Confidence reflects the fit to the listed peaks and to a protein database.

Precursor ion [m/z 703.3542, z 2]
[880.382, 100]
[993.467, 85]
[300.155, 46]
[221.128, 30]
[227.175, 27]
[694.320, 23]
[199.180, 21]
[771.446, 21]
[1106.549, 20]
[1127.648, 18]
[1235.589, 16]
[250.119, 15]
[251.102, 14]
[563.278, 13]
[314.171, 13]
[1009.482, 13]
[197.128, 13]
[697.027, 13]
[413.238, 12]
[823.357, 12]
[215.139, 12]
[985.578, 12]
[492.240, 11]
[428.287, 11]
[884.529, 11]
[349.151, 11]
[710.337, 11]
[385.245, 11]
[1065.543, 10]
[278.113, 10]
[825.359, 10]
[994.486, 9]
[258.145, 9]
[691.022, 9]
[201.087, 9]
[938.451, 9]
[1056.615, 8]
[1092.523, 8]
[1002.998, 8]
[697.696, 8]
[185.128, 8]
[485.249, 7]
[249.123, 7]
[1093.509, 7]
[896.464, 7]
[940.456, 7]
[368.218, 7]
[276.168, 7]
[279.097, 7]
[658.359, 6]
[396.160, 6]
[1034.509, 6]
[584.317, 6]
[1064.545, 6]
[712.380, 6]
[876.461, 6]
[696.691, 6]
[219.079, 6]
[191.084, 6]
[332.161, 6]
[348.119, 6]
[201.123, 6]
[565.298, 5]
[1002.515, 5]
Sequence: VAEILGEMASETR - confident
Modifications: none | Chemical formula: C58H100N16O22S | Precursor mass error: +1.4 ppm | Intensity explained: 50% | Backbone bonds with an ion: 9 of 12 | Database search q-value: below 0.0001 | Protein match: Coenzyme Q-binding protein COQ10 START domain-containing protein (CT0933, Q8KDW1) | Protein's organism: Chlorobaculum tepidum | Precursor neutral mass: 1404.694 Da | Order not shown by the fragments: V1-A2, S10-E11, T12-R13
Peaks accounted for:
199.180: internal IL-CO
201.087: internal AE
227.175: internal IL
276.168: y2
300.155: b3
314.171: internal AEI
385.245: a4
413.238: b4
492.240: y4
563.278: y5
694.320: y6
712.380: b7
823.357: y7
880.382: y8
993.467: y9
1106.549: y10
1235.589: y11
Likely interfering peptide: NYAATIIQQNLR (2+), giving b2 278.113, b3 349.151, y5 658.359, y6 771.446, y7 884.529, y8 985.578, y9 1056.615, y10 1127.648

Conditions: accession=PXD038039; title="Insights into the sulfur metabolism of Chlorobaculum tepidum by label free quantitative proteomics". Sample from Chlorobaculum tepidum TLS. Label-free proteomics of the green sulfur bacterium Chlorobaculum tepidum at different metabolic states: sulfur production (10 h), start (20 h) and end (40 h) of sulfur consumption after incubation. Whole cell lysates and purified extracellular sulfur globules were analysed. Conditions of this sample: material: whole cell lysate; time: 40 hours post incubation. The protease used was trypsin. Tandem mass spectra were obtained by HCD.